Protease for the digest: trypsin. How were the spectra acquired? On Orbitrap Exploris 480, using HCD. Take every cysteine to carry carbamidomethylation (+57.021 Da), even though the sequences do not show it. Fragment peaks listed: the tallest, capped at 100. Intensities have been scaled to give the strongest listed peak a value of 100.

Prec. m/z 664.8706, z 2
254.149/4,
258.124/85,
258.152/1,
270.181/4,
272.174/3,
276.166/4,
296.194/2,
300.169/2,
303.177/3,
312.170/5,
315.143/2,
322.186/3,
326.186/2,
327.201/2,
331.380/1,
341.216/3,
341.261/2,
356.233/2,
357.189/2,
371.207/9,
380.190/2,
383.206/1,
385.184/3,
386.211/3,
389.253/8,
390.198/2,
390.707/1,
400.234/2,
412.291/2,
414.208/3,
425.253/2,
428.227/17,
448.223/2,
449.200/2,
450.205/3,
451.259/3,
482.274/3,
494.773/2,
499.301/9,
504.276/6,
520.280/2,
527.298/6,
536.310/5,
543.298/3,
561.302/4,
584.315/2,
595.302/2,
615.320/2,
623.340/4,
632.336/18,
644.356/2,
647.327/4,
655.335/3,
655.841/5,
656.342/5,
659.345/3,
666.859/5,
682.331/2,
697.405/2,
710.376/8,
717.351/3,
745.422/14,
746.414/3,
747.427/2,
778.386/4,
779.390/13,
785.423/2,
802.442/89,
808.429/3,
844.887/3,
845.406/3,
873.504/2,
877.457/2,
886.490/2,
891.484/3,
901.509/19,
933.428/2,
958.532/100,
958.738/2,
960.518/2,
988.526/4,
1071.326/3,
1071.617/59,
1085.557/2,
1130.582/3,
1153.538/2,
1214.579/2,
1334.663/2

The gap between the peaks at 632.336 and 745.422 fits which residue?
The spacing comes out at 113.086. That corresponds to leucine or isoleucine (L/I), residue mass 113.084.

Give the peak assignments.
b2 = 258.124, y2-H2O = 258.152, LGV internal = 270.181, WL-CO internal = 272.174, y2 = 276.166, WL internal = 300.169, LGVG internal = 327.201, WLG internal = 357.189, b3 = 371.207, y3 = 389.253, a4 = 400.234, b4 = 428.227, y8++ = 451.259, a5 = 499.301, y4 = 504.276, b5 = 527.298, y10++ = 536.310, b6 = 584.315, y5 = 632.336, b7 = 697.405, y6 = 745.422, y7-NH3 = 785.423, y7 = 802.442, b8-NH3 = 808.429, y8 = 901.509, y9 = 958.532, y10 = 1071.617

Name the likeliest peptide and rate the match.
AWLGVGIQDLTR, probability 0.99

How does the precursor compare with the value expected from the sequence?
The m/z should be 664.8697 in theory, so the error is +1.4 ppm.

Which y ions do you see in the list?
y2, y3, y4, y5, y6, y7, y8, y9 and y10.

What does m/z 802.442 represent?
The ion y7 gives the peak at m/z 802.442; it corresponds to the last 7 residues (GIQDLTR), charge 1+.

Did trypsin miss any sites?
No missed sites.